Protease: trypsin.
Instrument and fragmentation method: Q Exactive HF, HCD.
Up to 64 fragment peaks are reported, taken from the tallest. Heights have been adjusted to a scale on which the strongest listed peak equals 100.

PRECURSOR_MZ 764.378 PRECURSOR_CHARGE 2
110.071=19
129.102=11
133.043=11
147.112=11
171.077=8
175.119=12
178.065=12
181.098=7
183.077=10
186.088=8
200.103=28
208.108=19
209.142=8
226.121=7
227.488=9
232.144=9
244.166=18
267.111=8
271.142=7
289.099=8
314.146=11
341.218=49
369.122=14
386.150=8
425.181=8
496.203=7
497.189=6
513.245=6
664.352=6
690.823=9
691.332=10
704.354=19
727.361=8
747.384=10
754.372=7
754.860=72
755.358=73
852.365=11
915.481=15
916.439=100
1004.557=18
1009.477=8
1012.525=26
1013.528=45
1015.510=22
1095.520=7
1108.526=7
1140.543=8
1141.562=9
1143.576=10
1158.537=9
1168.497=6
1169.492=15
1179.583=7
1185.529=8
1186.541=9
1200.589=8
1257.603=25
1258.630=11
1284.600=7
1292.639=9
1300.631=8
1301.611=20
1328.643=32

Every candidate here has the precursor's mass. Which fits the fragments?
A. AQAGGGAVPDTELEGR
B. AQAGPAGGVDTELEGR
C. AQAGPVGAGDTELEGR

AQAGGGAVPDTELEGR, listed as A. Matched ions (b and y): 12 for A, 8 for B and 8 for C.

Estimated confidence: high, 99%
Annotation: y1 = 175.119; b2-NH3 = 183.077; internal AGG = 186.088; b2 = 200.103; y2 = 232.144; b3 = 271.142; internal QAGG = 314.146; b6-NH3 = 425.181; b7 = 513.245; y6 = 704.354; prec-H2O^2 = 755.358; y8 = 916.439; y9 = 1015.510; y11 = 1143.576; y12 = 1200.589; y13 = 1257.603; y14 = 1328.643